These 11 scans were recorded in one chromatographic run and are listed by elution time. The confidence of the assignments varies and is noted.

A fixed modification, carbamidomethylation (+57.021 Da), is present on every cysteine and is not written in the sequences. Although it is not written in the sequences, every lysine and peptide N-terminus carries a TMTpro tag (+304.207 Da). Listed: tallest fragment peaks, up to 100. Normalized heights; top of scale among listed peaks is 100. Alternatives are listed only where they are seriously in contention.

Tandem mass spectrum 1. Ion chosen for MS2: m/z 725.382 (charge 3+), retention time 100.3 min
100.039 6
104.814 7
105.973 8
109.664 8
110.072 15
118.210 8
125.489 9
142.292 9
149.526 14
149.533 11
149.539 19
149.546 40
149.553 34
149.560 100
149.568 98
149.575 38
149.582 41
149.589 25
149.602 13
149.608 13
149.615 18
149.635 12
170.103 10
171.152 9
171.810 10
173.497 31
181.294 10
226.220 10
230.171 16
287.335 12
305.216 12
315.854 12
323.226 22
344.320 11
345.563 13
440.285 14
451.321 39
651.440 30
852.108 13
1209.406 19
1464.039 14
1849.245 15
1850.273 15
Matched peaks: no assignments
Putative peptide: no reliable match

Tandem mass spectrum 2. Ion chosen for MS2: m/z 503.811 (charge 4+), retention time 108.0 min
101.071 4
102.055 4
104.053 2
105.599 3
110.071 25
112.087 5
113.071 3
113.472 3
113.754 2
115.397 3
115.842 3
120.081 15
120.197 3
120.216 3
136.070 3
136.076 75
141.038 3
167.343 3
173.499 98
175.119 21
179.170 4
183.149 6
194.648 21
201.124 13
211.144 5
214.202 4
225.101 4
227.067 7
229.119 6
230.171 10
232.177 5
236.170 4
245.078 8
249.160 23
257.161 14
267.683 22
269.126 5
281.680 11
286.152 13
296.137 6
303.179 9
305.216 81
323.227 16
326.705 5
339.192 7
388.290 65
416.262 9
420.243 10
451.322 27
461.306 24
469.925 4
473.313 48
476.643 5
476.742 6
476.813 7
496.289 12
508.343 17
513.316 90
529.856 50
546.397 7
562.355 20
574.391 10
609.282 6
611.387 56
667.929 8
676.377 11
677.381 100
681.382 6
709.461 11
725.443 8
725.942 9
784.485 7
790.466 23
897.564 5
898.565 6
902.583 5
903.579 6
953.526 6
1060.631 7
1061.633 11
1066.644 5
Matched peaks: no assignments
Putative peptide: not identified

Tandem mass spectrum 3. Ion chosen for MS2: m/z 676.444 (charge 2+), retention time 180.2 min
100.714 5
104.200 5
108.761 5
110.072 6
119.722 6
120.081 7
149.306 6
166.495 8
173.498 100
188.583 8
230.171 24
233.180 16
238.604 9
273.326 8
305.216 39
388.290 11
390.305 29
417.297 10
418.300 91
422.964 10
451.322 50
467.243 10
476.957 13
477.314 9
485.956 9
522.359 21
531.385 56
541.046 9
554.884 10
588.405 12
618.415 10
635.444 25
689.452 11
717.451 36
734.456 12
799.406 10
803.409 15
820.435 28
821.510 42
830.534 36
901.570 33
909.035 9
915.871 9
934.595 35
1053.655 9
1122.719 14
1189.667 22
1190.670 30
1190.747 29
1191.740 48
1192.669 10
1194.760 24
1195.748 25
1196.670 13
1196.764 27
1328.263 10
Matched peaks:
y1 451.322
y2 522.359
y3 635.444
y5 821.510
y6 934.595
b1 418.300
b2 531.385
b3 588.405
b4 717.451
b5 830.534
b6 901.570
y3-NH3 618.415
a1 390.305
a4 689.452
intact tag 305.216
Putative peptide: LIGELAK
ID confidence: 0.85
Close rivals: none close
Protein match: Protein S100-A13 (S100a13, P97352); Order not fixed by the main ion series: none

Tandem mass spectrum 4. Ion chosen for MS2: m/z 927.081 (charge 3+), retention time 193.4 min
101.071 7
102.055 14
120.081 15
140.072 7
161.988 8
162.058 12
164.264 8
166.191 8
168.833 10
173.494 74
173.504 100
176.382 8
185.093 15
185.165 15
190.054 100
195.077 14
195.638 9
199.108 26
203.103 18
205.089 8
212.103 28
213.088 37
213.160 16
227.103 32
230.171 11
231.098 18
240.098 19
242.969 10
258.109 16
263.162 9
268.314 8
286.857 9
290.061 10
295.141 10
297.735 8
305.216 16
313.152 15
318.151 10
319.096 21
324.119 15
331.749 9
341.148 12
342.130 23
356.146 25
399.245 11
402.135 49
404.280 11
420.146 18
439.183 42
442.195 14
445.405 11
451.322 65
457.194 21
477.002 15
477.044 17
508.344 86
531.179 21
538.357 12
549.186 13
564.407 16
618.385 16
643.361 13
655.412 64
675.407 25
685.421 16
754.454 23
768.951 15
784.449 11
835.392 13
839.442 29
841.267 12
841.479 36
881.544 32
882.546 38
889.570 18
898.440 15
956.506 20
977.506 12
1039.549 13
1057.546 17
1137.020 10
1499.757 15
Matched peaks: no assignments
Putative peptide: unknown

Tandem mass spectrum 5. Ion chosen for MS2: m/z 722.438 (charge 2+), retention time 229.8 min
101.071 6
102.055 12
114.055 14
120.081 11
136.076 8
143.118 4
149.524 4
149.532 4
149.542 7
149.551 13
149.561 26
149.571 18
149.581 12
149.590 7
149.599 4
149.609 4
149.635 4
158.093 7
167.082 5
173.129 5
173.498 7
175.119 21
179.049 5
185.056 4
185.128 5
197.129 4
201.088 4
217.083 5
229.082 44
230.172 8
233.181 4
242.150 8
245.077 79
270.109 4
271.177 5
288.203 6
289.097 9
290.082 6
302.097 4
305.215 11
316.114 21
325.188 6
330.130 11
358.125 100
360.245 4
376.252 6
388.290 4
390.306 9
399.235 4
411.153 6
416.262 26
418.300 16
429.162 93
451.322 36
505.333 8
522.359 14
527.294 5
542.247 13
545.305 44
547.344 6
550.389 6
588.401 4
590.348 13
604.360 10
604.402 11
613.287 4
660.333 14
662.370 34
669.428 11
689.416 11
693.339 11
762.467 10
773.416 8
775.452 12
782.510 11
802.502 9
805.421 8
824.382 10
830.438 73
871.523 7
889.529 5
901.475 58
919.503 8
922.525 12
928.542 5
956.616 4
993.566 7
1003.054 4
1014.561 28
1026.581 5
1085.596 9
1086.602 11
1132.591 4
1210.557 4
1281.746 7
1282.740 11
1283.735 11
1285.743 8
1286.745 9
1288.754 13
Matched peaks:
y1 451.322
y2 522.359
y3 669.428
y4 782.510
b3 662.370
b4 775.452
b5 922.525
b6 993.566
a2 505.333
imm. E 102.055
imm. F 120.081
intact tag 305.215
Putative peptide: VEELFAK
ID confidence: 0.35
Close rivals: none close

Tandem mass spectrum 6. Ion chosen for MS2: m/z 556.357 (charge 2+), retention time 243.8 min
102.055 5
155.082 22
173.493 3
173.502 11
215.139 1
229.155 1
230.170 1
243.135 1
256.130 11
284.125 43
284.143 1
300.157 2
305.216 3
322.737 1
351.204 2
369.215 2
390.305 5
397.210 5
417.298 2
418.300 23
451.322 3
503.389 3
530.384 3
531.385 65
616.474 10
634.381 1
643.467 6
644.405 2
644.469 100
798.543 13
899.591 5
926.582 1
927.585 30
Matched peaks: no assignments
Putative peptide: unknown

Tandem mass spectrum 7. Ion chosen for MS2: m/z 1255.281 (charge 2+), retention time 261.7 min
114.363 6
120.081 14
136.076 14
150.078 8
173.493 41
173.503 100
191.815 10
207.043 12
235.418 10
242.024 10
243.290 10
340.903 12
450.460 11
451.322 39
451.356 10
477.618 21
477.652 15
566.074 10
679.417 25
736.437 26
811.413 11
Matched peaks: no assignments
Putative peptide: no reliable match

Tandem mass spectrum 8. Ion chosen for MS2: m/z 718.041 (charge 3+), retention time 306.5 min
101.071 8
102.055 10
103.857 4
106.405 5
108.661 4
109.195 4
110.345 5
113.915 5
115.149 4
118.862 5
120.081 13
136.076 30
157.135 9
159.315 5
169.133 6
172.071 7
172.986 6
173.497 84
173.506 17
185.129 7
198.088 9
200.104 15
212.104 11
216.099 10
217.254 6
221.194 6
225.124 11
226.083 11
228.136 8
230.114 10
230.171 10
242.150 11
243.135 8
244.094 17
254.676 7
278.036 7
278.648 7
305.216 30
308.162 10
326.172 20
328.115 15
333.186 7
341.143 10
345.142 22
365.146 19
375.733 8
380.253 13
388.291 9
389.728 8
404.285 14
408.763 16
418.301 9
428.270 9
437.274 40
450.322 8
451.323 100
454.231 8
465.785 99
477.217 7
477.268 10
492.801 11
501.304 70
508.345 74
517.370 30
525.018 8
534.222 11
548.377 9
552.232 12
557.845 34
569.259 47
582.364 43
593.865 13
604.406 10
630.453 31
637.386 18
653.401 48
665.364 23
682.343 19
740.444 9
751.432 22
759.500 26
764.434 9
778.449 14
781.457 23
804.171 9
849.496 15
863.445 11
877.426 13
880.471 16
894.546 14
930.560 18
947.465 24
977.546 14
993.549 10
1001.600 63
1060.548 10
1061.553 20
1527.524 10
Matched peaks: no assignments
Putative peptide: no reliable match

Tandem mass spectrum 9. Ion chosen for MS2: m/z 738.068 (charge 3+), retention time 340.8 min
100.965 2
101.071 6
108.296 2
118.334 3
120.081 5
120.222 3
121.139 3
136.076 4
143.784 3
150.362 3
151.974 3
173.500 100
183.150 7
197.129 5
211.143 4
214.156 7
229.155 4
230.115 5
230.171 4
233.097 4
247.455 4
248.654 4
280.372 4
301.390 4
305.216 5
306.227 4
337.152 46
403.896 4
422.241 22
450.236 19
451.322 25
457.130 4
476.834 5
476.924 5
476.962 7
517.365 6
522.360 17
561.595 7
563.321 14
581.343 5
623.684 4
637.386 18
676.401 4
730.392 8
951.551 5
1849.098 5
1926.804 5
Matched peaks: no assignments
Putative peptide: unknown

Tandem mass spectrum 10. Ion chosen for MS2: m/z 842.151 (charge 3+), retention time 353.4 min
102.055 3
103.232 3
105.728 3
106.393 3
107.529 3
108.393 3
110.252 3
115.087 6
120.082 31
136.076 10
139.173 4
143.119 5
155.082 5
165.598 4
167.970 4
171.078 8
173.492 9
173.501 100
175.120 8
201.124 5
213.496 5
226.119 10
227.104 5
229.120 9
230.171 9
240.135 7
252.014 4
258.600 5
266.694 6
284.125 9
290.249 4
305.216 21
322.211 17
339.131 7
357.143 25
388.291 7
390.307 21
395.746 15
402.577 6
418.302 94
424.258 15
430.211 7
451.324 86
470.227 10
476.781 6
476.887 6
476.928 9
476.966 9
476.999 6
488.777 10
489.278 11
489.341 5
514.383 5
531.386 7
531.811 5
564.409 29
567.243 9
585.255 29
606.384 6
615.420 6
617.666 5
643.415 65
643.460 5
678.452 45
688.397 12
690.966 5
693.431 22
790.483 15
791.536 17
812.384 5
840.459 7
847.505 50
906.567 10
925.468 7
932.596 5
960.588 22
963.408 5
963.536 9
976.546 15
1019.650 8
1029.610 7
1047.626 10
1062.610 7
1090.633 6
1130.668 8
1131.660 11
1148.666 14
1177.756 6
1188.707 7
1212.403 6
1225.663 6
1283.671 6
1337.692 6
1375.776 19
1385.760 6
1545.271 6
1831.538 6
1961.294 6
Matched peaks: no assignments
Putative peptide: none found
Seems to contain ions of: LPQFGISTPGSDLDINIK [z=3] - b3 643.415, y3 678.452, b4 790.483, y4 791.536, b5 847.505, b6 960.588, b8 1148.666, y10 1375.776

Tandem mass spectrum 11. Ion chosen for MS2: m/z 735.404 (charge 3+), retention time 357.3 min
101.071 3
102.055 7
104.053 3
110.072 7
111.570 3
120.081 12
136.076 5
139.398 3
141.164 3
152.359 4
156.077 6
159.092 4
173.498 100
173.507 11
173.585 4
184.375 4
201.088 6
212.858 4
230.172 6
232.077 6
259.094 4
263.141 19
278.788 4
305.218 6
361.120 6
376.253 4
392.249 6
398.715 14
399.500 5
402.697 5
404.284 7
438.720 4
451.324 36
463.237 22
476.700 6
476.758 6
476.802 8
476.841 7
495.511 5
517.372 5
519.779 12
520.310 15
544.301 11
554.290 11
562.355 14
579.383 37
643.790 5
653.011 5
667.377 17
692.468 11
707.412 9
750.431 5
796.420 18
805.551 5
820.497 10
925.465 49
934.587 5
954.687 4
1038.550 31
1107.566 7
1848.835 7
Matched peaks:
y1 451.324
y2 579.383
y3 692.468
y4 805.551
y5 934.587
b1 392.249
b2 520.310
b3 667.377
b4 796.420
b5 925.465
b6 1038.550
y2-NH3 562.355
CAE internal 361.120
imm. Q 101.071
imm. E 102.055
imm. F 120.081
intact tag 305.218
Putative peptide: SQFEELCAELLQK via the M+1 peak
ID confidence: 0.90
Close rivals: none close
Order not fixed by the main ion series: C7-A8

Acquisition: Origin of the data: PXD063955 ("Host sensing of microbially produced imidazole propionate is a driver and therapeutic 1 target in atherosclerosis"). Species sampled: Mus musculus. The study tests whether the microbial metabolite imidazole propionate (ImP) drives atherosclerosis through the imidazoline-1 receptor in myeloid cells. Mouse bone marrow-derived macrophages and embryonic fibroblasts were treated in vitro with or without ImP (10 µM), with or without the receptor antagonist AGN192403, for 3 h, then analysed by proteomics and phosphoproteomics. The protease used was trypsin. Instrument used: Orbitrap Fusion. Fragmentation used: HCD.